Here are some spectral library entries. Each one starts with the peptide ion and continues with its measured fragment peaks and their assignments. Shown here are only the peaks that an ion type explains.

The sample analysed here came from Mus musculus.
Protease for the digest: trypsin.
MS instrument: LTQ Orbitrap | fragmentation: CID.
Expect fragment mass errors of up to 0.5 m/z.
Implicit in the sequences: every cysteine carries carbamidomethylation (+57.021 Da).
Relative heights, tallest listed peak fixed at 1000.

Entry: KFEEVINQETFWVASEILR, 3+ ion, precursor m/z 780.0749
- 288.4 108 <y2>
- 401.4 193 <y3>
- 530.4 372 <y4>
- 609.8 125 <b10^2+>
- 617.5 798 <y5>
- 618.4 208 <y5 isotope>
- 633.5 94 <b5>
- 670.5 135 <y6-H2O>
- 688.5 1000 <y6>
- 689.5 455 <y6 isotope>
- 746.5 206 <b6>
- 787.6 228 <y7>
- 788.6 135 <y7 isotope>
- 826.2 772 <b13^2+>
- 861.7 683 <b14^2+>
- 905.3 359 <b15^2+>
- 960.6 365 <b16-H2O^2+ or a8>
- 969.7 303 <b16^2+>
- 973.8 281 <y8>
- 974.7 192 <y8 isotope>
- 1026.4 777 <b17^2+>
- 1082.9 737 <b18^2+>
- 1117.6 79 <b9>
- 1218.7 89 <b10>
- 1365.7 97 <b11>
Confidence: 99%

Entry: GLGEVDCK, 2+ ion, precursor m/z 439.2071
- 171.1 115 <b2>
- 228.2 25 <b3>
- 307.3 139 <y2>
- 357.3 166 <b4>
- 358.2 24 <b4 isotope>
- 422.3 194 <y3>
- 423.3 49 <y3 isotope>
- 430.4 758 <precursor-H2O^2+>
- 456.3 92 <b5>
- 457.4 24 <b5 isotope>
- 504.3 23 <y4-NH3>
- 521.3 323 <y4>
- 522.2 62 <y4 isotope>
- 571.4 109 <b6>
- 572.5 23 <b6 isotope>
- 650.3 79 <y5>
- 707.4 1000 <y6>
- 708.4 196 <y6 isotope>
- 731.5 49 <b7>
Confidence: 99%

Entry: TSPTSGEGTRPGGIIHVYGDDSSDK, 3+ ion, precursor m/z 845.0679
- 551.3 83 <y5>
- 776.5 242 <y23-H2O^3+>
- 782.4 1000 <y23^3+>
- 824.8 487 <b17^2+>
- 886.5 228 <y8>
- 887.5 130 <y8 isotope>
- 906.1 72 <b18^2+>
- 937.5 80 <y18^2+>
- 1030.9 167 <y20^2+>
- 1074.3 201 <y21^2+>
Confidence: 99%

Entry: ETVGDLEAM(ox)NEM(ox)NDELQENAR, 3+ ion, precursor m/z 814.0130
- 484.3 240 <b5-H2O>
- 489.3 690 <y4>
- 615.4 350 <b6>
- 617.4 789 <y5>
- 676.7 285 <b12^2+>
- 730.5 545 <y6>
- 739.8 531 <y12^2+>
- 744.5 821 <b7>
- 791.3 327 <b14^2+>
- 848.9 697 <y14^2+>
- 859.5 323 <y7>
- 913.7 1000 <y15^2+>
- 962.5 381 <b9>
- 970.3 442 <y16^2+>
- 974.7 384 <y8>
- 976.8 242 <b17^2+>
- 1056.3 551 <y18^2+>
- 1088.6 299 <y9>
- 1133.8 464 <b20^2+>
Confidence: 99%